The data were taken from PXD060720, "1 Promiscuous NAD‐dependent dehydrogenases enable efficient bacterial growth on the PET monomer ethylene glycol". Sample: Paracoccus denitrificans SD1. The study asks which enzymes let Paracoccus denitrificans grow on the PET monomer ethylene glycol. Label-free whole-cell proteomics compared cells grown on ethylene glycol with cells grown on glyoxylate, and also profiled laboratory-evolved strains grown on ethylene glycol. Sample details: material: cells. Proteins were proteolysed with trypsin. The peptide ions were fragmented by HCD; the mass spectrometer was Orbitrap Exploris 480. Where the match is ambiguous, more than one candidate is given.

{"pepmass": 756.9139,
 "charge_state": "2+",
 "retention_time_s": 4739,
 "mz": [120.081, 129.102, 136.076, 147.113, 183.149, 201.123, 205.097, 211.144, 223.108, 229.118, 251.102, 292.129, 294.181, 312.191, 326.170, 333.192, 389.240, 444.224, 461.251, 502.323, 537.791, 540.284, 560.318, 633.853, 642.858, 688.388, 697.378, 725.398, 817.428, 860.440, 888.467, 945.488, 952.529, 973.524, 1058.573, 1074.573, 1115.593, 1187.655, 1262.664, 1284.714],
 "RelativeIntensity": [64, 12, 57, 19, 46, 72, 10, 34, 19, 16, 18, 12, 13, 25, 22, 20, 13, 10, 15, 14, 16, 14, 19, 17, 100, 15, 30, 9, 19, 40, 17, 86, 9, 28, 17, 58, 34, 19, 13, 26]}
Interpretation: DLPLTLYHVQWK
ID confidence: 99%
Other candidates: none
Modified residues: none
Calculated mass: 1511.8136 Da
Error: -0.3 ppm
Bonds covered: 10 of 11
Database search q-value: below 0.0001
Precursor neutral mass: 1511.813 Da
Peak assignments:
m/z 642.86: y10^2+
m/z 201.12: a2
m/z 1074.57: y8
m/z 136.08: imm. Y
m/z 183.15: internal LP-CO
m/z 860.44: y6
m/z 211.14: internal LP
m/z 697.38: y5
m/z 973.52: y7
m/z 1284.71: y10
m/z 312.19: internal PLT
m/z 326.17: b3
m/z 333.19: y2
m/z 1187.66: y9
m/z 147.11: y1
m/z 560.32: y4
m/z 633.85: y10-H2O^2+
m/z 537.79: y8^2+
m/z 229.12: b2
m/z 461.25: y3
m/z 294.18: internal PLT-H2O
m/z 129.10: y1-H2O
m/z 444.22: y3-NH3
m/z 725.40: internal PLTLYH
Likely interfering peptide: YSFGLGAEADLLEK/2 at m/z 756.88, with b2 251.10, y3 389.24, y4 502.32, y6 688.39, y7 817.43, y8 888.47, y9 945.49, y10 1058.57, y11 1115.59, y12 1262.66